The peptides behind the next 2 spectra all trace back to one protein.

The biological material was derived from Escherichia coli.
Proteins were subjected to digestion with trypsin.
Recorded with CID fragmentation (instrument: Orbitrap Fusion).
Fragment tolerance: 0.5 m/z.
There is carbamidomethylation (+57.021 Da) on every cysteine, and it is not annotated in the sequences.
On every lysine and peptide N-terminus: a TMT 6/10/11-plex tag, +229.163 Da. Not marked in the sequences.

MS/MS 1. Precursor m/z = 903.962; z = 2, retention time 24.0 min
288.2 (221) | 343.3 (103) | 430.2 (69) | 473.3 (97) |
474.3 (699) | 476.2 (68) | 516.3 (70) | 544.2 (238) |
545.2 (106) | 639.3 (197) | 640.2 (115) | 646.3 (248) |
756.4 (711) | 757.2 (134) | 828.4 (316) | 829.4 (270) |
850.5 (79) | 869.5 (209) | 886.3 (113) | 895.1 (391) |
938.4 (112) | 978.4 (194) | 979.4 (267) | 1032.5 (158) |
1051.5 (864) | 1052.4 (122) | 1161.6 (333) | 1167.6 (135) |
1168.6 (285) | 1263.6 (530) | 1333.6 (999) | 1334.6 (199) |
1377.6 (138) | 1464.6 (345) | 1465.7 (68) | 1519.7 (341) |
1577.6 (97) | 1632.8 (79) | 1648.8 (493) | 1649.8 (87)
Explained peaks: 1333.6 (b10); 1051.5 (y9); 756.4 (b5); 474.3 (y4); 1263.6 (y11); 895.1 (prec-H2O++); 1464.6 (y13); 1519.7 (b12); 1161.6 (b8); 646.3 (y6); 544.2 (b3); 288.2 (y2); 869.5 (b6); 1334.6 (b10 isotope); 1032.5 (b7); 1377.6 (y12); 757.2 (b5 isotope); 1052.4 (y9 isotope); 938.4 (y8); 545.2 (b3 isotope); 343.3 (b1); 1632.8 (b13); 516.3 (a3); 430.2 (b2); 1465.7 (y13 isotope)
Shortlist:
1. LSNPDLYEGDGELR 99%

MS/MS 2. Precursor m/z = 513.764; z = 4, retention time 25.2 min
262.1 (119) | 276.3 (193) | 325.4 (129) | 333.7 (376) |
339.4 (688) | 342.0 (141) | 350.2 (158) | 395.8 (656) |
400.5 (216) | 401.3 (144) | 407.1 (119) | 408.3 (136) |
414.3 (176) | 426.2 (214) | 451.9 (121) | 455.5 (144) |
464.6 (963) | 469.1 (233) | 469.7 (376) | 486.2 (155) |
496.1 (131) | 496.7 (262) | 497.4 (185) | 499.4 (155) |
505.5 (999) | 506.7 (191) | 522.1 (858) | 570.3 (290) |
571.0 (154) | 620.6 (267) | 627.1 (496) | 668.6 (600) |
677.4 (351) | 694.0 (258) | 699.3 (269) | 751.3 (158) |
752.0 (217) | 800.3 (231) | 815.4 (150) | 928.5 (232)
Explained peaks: 505.5 (y8++); 464.6 (b6++); 522.1 (b7++); 668.6 (b10-H2O++); 627.1 (b9++); 333.7 (b4++); 677.4 (b10++); 570.3 (b8++); 699.3 (y5); 620.6 (y10++); 694.0 (y11++); 800.3 (y6); 426.2 (y3); 276.3 (b3++); 414.3 (b2); 751.3 (y12++); 350.2 (y5++); 407.1 (b5++)
Shortlist:
1. IAHDFNDPLTWSHNR 99%

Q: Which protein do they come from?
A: Chaperone protein HtpG (htpG, P0A6Z5).

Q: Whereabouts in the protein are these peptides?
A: LSNPDLYEGDGELR (51-64), IAHDFNDPLTWSHNR (253-267).

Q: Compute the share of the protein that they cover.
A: The peptides include 29 of the 624 residues of the protein (5%).